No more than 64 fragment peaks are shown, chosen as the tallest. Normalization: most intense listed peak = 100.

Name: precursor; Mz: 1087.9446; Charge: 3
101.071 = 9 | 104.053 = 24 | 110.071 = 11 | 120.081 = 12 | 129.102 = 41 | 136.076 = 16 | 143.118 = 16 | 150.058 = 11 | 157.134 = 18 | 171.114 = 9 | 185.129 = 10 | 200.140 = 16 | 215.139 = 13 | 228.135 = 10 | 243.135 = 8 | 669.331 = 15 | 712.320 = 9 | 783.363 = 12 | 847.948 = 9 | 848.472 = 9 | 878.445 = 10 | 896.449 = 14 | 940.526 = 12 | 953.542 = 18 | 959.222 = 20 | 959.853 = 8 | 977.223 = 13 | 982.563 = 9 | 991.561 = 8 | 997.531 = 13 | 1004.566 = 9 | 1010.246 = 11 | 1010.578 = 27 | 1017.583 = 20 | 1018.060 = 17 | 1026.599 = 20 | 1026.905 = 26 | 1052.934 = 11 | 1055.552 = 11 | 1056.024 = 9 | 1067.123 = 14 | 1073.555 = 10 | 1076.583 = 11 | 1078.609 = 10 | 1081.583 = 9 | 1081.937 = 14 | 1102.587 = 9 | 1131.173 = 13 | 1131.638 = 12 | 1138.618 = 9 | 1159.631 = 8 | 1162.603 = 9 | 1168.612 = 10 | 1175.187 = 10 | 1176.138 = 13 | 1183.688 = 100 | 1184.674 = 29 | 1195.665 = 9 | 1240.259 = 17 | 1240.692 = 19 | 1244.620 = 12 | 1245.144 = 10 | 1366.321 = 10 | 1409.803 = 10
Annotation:
m/z 669.33: y6
m/z 953.54: y17^2+
m/z 1078.61: y19^2+ +HL
m/z 1183.69: y21^2+ +PL
m/z 1409.80: y25^2+
m/z 185.13: b2 +AL
m/z 783.36: b8
m/z 896.45: b9 +I
m/z 1240.69: b23^2+
m/z 1175.19: y21-17^2+
m/z 878.45: b9-18
m/z 157.13: a2
m/z 1081.94: parent-18^3+
m/z 101.07: imm Q
m/z 110.07: imm H
Matches: {"ALSDGPNQIPLHLLEGVLKRLQSIHQAVQS": "90%"}
Calculated mass: 3260.7993 Da
Taxon: Akkermansia muciniphila
Measured neutral mass: 3260.812 Da
Stretches of unproven order: A1-L2, S3-G5, P6-Q8, P10-L11, H12-L13, L14-S23, H25-S30

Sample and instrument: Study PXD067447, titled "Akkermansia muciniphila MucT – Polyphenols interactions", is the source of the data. The sample was obtained from Akkermansia muciniphila ATCC BAA-835. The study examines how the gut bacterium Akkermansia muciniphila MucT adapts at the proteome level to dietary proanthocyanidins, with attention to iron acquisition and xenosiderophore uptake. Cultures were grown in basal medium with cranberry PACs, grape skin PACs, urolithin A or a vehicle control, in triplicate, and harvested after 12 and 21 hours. Experimental condition: strain: MucT (ATCC BAA-835); material: cells; medium: basal medium; treatment: vehicle control; time: 21 h. The protein sample was treated with trypsin for digestion. The mass spectrometer used was Orbitrap Exploris 480, with HCD as the fragmentation method.